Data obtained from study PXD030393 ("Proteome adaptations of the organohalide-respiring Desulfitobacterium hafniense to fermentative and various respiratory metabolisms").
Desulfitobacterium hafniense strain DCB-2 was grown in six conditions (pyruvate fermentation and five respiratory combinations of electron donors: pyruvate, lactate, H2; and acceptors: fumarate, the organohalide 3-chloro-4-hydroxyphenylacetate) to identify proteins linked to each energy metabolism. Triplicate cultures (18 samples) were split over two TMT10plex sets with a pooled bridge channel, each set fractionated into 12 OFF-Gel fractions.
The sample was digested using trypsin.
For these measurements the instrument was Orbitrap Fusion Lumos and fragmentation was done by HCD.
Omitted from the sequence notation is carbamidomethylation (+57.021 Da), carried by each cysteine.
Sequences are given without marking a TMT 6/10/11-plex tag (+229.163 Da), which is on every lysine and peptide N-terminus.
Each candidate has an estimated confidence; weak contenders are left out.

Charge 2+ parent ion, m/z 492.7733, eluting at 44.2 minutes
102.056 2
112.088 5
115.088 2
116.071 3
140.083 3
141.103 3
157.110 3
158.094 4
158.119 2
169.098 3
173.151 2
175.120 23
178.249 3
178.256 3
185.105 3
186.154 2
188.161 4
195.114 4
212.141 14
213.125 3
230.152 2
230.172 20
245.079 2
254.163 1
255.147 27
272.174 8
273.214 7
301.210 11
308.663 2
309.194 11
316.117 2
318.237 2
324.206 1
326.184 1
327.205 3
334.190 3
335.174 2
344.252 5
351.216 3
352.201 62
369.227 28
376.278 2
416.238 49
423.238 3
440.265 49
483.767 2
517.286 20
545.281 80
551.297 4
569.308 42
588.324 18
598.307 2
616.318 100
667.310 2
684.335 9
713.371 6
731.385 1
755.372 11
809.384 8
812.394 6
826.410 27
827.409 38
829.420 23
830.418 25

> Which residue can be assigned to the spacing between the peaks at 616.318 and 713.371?
The observed gap, 97.053, agrees with the residue mass of proline (P), 97.053.

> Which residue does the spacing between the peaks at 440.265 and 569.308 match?
Peak-to-peak difference 129.043; matches glutamate (E), residue mass 129.043.

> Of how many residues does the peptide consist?
The peptide is 7 residues long.

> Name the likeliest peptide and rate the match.
ADEAPPR
Assignment confidence: confident, 99%

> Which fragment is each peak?
y1 175.120
y2 272.174
y3 369.227
y4 440.265
y5 569.308
y6 684.335
b1 301.210
b2 416.238
b3 545.281
b4 616.318
b5 713.371
y1-H2O 157.110
y1-NH3 158.094
y2-H2O 254.163
y2-NH3 255.147
y3-H2O 351.216
y3-NH3 352.201
y4-NH3 423.238
y5-H2O 551.297
y6-NH3 667.310
b4-H2O 598.307
a1 273.214
a3 517.286
a4 588.324
precursor-H2O 2+ 483.767
int. AP-CO 141.103
int. AP 169.098
int. PP 195.114
int. DE 245.079
int. DEA 316.117
imm. E 102.056
imm. R-NH3 112.088
cleaved tag 230.172

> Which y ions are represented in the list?
y1, y2, y3, y4, y5 and y6.

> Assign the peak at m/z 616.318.
That's b4 at m/z 616.318, in other words the first 4 residues (ADEA), charge 1+.

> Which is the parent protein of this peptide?
Mycothiol-dependent maleylpyruvate isomerase metal-binding domain-containing protein (Dhaf_4594, B8FWU7), residues 256 to 262.

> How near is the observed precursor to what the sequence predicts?
The error is +8.3 ppm relative to the theoretical m/z of 492.7692.